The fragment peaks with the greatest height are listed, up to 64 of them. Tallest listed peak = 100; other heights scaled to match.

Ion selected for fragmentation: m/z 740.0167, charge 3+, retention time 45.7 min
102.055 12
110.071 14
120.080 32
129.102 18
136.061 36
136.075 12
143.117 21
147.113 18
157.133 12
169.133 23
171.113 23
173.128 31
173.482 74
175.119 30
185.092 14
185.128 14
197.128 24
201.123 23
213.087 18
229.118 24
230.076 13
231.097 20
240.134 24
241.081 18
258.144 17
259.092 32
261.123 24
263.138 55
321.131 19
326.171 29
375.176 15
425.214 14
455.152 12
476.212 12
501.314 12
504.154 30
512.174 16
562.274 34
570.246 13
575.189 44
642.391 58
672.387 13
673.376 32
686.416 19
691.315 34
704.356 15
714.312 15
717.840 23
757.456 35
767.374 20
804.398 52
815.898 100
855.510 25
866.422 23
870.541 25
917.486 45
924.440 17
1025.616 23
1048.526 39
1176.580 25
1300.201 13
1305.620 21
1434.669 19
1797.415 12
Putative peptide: EEIDTPVEEQMIIEHYSR
Confidence: very strong
Molecular formula: C95H148N24O35S | Protein's organism: Alicyclobacillus acidoterrestris | Neutral mass: 2217.028 Da | Order not shown by the fragments: I3-D4, Y16-S17
Fragment matches:
- 102.055: a(1)
- 110.071: Imm-H
- 136.075: Imm-Y
- 175.119: y(1)
- 231.097: a(2)
- 241.081: b(2)-H2O
- 259.092: b(2)
- 326.171: int PVE
- 425.214: y(3)
- 562.274: y(4)
- 570.246: b(5)-H2O
- 691.315: y(5)
- 714.312: int PVEEQM
- 717.840: y(11)^2+
- 767.374: y(12)^2+
- 804.398: y(6)
- 815.898: y(13)^2+
- 866.422: y(14)^2+
- 917.486: y(7)
- 1048.526: y(8)
- 1176.580: y(9)
- 1305.620: y(10)
- 1434.669: y(11)

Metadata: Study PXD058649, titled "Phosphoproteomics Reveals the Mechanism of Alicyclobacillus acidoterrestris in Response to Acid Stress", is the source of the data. Derived from Alicyclobacillus acidoterrestris. The sample: material: cells; medium: AAM medium. Peptides were produced with trypsin as the protease. MS instrument: Q Exactive HF | fragmentation: HCD.